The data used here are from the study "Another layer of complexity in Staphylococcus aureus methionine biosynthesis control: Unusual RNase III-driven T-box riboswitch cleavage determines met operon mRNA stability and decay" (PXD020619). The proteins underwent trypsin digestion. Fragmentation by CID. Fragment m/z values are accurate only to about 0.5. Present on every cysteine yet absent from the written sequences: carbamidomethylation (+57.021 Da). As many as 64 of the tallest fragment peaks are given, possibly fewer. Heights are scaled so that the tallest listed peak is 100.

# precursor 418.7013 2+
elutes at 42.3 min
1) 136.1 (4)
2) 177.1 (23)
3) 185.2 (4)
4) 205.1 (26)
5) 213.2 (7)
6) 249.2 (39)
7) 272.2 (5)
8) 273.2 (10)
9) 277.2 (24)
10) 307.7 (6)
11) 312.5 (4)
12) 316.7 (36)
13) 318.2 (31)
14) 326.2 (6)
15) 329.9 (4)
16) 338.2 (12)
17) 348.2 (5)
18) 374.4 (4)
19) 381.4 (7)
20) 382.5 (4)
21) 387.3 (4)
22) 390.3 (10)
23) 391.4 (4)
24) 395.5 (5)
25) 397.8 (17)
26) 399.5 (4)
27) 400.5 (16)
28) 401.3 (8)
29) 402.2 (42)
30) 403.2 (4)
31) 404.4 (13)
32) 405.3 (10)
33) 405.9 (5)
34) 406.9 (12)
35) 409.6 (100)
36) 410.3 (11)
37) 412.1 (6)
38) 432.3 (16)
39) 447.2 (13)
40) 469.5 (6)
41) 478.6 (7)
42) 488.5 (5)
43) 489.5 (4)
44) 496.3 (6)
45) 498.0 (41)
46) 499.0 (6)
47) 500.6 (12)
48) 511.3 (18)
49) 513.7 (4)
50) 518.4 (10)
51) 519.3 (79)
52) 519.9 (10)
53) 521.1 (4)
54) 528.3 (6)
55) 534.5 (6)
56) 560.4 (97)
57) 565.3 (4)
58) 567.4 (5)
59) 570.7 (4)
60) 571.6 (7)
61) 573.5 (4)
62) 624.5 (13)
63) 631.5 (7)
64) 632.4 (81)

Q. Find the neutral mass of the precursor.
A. In daltons, 835.388, from (m/z − 1.00728) × 2.

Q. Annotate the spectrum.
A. a2 = 177.1; y1 = 185.2; b2 = 205.1; y2 = 272.2; y5²⁺ = 316.7; b3 = 318.2; b4-H2O = 387.3; y6²⁺ = 390.3; b4 = 405.3; prec-H2O²⁺ = 409.6; y3 = 432.3; y4 = 519.3; b5 = 565.3; y5 = 632.4

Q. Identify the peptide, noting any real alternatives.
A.
  GFLSCSR(+10.01) | 99%